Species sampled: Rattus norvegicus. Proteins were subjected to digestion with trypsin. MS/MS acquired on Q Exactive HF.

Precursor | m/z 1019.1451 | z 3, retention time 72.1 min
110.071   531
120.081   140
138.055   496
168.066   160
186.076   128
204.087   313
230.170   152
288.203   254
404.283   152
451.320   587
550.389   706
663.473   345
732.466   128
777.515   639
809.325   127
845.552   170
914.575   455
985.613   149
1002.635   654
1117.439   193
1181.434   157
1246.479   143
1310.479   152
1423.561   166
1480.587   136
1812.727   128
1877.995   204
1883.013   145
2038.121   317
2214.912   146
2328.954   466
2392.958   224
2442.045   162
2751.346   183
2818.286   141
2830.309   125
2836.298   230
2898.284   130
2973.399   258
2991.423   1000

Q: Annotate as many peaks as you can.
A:
m/z 451.320: y1
m/z 550.389: y2
m/z 663.473: y3
m/z 777.515: y4
m/z 914.575: y5
m/z 985.613: y6
m/z 2751.346: y21
m/z 809.325: b6
m/z 1181.434: b9
m/z 1310.479: b10
m/z 1423.561: b11
m/z 1480.587: b12
m/z 1812.727: b15
m/z 2392.958: b20
m/z 1117.439: b9-CH4SO
m/z 1246.479: b10-CH4SO
m/z 2214.912: b19-CH4SO
m/z 2328.954: b20-CH4SO
m/z 2442.045: b21-CH4SO
m/z 110.071: imm H
m/z 120.081: imm F

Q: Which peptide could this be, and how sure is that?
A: (+42.01)-M(+15.99)DGYQRPC(+57.02)DEIGFNAEEAHNIVK(+304.21) (prob. 99%)

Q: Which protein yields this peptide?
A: Dynein light chain Tctex-type 3 (Dynlt3, Q5XI90), residues 1 to 23 (other genes whose proteins hold it: 1).

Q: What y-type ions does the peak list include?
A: y1, y2, y3, y4, y5, y6 and y21.

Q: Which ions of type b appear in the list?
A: b6, b9, b10, b11, b12, b15 and b20.